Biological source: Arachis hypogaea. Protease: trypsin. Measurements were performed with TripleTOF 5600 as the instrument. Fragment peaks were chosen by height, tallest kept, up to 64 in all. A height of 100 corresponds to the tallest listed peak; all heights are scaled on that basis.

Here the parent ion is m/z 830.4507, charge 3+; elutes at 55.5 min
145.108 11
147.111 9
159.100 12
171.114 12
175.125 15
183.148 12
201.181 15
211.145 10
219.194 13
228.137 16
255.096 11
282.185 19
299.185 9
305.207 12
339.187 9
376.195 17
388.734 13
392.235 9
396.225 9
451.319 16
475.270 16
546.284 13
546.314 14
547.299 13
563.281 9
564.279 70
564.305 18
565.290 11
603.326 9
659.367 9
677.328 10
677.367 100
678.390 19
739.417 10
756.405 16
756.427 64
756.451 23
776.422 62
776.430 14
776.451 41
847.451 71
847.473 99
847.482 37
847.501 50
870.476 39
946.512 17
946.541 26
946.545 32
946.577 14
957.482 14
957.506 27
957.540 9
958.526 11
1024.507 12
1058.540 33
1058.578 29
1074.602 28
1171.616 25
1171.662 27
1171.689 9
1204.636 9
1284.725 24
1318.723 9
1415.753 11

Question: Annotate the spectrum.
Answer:
376.195	y3
475.270	y4
756.427	y7
870.476	y8
957.506	y9
1058.578	y10
1171.662	y11
1284.725	y12
1415.753	y13
677.367	b4
776.451	b5
847.482	b6
946.545	b7
1074.602	b8
1318.723	b10
739.417	y7-17
546.284	b3-18
659.367	b4-18
396.225	internal NPLA

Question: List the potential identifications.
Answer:
#1 [iTRAQ8plex]-SGDLVAVQMILTSNPLAVNSR (confidence 99%)

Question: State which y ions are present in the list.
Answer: y3, y4, y7, y8, y9, y10, y11, y12 and y13.

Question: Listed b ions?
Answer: b4, b5, b6, b7, b8 and b10.

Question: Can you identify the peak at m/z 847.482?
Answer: m/z 847.482: b6, the first 6 residues (SGDLVA), charge 1+.

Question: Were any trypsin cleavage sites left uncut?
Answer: Missed cleavages: none.